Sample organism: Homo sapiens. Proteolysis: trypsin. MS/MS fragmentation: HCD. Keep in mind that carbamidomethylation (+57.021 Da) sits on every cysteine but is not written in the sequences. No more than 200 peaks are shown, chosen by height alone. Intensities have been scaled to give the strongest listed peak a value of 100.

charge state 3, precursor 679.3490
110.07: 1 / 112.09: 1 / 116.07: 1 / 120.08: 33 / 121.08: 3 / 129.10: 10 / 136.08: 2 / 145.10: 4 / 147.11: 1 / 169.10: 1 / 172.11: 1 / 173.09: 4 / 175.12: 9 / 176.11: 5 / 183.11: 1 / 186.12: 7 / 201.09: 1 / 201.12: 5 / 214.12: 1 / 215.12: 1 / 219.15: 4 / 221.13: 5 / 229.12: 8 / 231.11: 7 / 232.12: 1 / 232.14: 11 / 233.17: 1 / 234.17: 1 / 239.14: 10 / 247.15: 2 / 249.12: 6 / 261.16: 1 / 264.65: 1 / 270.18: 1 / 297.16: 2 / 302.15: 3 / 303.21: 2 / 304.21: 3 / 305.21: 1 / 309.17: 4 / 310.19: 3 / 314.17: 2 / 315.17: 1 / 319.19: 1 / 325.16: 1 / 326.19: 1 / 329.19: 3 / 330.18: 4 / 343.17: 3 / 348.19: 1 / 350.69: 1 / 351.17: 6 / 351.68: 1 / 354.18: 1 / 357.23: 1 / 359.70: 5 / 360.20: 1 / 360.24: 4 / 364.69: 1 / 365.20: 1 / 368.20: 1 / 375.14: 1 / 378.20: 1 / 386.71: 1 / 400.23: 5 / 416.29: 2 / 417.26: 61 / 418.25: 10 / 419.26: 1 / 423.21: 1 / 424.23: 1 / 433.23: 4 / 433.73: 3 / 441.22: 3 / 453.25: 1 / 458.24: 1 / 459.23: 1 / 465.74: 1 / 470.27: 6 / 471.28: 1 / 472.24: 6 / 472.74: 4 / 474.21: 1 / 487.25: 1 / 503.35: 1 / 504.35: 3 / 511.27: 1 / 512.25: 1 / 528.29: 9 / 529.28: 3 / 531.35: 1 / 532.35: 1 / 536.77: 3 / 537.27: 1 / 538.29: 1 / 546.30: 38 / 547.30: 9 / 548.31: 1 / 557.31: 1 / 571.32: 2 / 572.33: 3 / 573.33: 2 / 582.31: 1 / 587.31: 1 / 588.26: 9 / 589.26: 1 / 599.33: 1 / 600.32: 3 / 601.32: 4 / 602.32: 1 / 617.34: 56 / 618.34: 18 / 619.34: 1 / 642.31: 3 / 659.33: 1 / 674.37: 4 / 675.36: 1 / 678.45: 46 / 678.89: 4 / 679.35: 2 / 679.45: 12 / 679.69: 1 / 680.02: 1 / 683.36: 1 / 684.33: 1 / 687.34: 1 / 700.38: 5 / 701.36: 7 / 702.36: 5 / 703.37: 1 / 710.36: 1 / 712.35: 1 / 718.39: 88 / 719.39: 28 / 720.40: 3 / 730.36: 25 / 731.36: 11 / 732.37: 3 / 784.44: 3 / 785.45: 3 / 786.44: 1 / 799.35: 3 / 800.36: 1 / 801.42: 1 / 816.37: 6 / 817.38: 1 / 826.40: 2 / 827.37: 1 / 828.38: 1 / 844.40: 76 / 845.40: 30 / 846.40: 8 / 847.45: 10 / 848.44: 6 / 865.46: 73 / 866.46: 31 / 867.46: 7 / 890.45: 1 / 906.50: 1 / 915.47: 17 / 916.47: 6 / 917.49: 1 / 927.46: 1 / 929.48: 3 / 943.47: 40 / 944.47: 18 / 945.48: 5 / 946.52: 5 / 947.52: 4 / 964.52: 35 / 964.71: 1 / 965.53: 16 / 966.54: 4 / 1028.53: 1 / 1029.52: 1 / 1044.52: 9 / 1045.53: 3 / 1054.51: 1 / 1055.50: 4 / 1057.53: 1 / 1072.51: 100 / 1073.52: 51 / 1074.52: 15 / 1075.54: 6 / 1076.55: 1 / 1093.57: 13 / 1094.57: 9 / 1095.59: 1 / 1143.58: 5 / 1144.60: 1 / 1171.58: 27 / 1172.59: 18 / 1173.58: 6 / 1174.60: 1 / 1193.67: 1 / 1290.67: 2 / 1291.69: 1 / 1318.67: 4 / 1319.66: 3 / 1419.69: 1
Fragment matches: 175.12 = y(1) +R; 232.14 = y(2) +G; 360.24 = y(3) +K; 417.26 = y(4) +G; 546.30 = y(5) +E; 617.34 = y(6) +A; 309.17 = y(6)²⁺; 718.39 = y(7) +T; 359.70 = y(7)²⁺; 865.46 = y(8) +F; 433.23 = y(8)²⁺; 964.52 = y(9) +V; 1093.57 = y(10) +E; 890.45 = y(16)²⁺; 314.17 = b(3) +(ac)-TIG; 470.27 = b(4) +R; 601.32 = b(5) +M; 730.36 = b(6) +E; 844.40 = b(7) +N; 943.47 = b(8) +V; 472.24 = b(8)²⁺; 1072.51 = b(9) +E; 536.77 = b(9)²⁺; 1171.58 = b(10) +V; 1419.69 = b(12) +FT; 710.36 = b(12)²⁺; 215.12 = y(2)-NH3; 172.11 = y(3)-NH3²⁺; 400.23 = y(4)-NH3; 528.29 = y(5)-H2O; 264.65 = y(5)-H2O²⁺; 599.33 = y(6)-H2O; 700.38 = y(7)-H2O; 701.36 = y(7)-NH3; 350.69 = y(7)-H2O²⁺; 847.45 = y(8)-H2O; 424.23 = y(8)-H2O²⁺; 946.52 = y(9)-H2O; 538.29 = y(10)-H2O²⁺; 239.14 = b(2)-H2O; 453.25 = b(4)-NH3; 712.35 = b(6)-H2O; 826.40 = b(7)-H2O; 827.37 = b(7)-NH3; 1054.51 = b(9)-H2O; 1055.50 = b(9)-NH3; 116.07 = a(1); 702.36 = a(6); 915.47 = a(8); 1044.52 = a(9); 1143.58 = a(10); 679.35 = p³⁺; 145.10 = int(TA-CO); 173.09 = int(TA); 186.12 = int(GK); 201.09 = int(AE); 201.12 = int(VE-CO); 214.12 = int(NV); 219.15 = int(VF-CO); 221.13 = int(FT-CO); 229.12 = int(VE); 231.11 = int(FT-H2O); 247.15 = int(VF); 249.12 = int(FT); 330.18 = int(VFT-H2O); 343.17 = int(ENV); 348.19 = int(VFT); 375.14 = int(MEN); 474.21 = int(GRME); 112.09 = R-NH3 immonium; 120.08 = F immonium; 121.08 = F immonium M+1; 232.12 = int(FT-H2O) M+1; 360.20 = y(7)²⁺ M+1; 433.73 = y(8)²⁺ M+1; 471.28 = b(4) M+1; 472.74 = b(8)²⁺ M+1; 537.27 = b(9)²⁺ M+1; 547.30 = y(5) M+1; 548.31 = y(5) M+2; 602.32 = b(5) M+1; 618.34 = y(6) M+1; 619.34 = y(6) M+2; 679.69 = p³⁺ M+1; 680.02 = p³⁺ M+2; 703.37 = a(6) M+1; 719.39 = y(7) M+1; 720.40 = y(7) M+2; 731.36 = b(6) M+1; 828.38 = b(7)-NH3 M+1; 845.40 = b(7) M+1; 846.40 = b(7) M+2; 866.46 = y(8) M+1; 867.46 = y(8) M+2; 916.47 = a(8) M+1; 944.47 = b(8) M+1; 945.48 = b(8) M+2; 947.52 = y(9)-H2O M+1; 965.53 = y(9) M+1; 966.54 = y(9) M+2; 1045.53 = a(9) M+1; 1073.52 = b(9) M+1; 1074.52 = b(9) M+2; 1094.57 = y(10) M+1; 1172.59 = b(10) M+1; 1173.58 = b(10) M+2
Best match: (ac)-TIGRMENVEVFTAEGKGR (very high, 99%)
Modified residues: acetylation on the N-terminus | Calculated mass: 2035.0157 Da | Source protein: Histone-lysine N-methyltransferase SMYD1 (SMYD1, Q8NB12) | Taxon: Homo sapiens | Neutral mass: 2035.025 Da